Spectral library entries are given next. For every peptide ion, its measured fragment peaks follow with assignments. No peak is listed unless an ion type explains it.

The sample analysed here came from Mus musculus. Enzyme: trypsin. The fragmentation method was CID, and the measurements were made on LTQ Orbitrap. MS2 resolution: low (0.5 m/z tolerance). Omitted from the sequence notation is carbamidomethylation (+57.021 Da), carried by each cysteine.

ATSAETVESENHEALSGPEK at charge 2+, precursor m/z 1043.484
	430.33 : 16 "y4"
	517.29 : 36 "y5"
	630.49 : 24 "y6"
	701.50 : 34 "y7"
	714.02 : 12 "y13++"
	771.60 : 13 "b8-H2O"
	814.18 : 44 "y15++"
	830.59 : 37 "y8"
	878.73 : 33 "y16++"
	967.68 : 22 "y9"
	1034.63 : 16 "precursor-H2O++"
	1081.61 : 49 "y10"
	1082.66 : 19 "y10 M+1"
	1210.68 : 24 "y11"
	1211.69 : 14 "y11 M+1"
	1256.49 : 24 "b12"
	1280.61 : 17 "y12-NH3"
	1297.60 : 93 "y12"
	1298.66 : 52 "y12 M+1"
	1385.69 : 38 "b13"
	1386.63 : 13 "b13 M+1"
	1408.73 : 21 "y13-H2O"
	1409.68 : 25 "y13-NH3"
	1426.68 : 100 "y13"
	1427.73 : 51 "y13 M+1"
	1456.78 : 25 "b14"
	1525.60 : 29 "y14"
	1526.68 : 15 "y14 M+1"
	1569.71 : 44 "b15"
	1570.82 : 30 "b15 M+1"
	1626.88 : 19 "y15"
	1627.89 : 19 "y15 M+1"
	1638.75 : 13 "b16-H2O"
	1639.77 : 16 "b16-NH3"
	1656.83 : 15 "b16"
	1657.88 : 18 "b16 M+1"
Confidence: high, 99%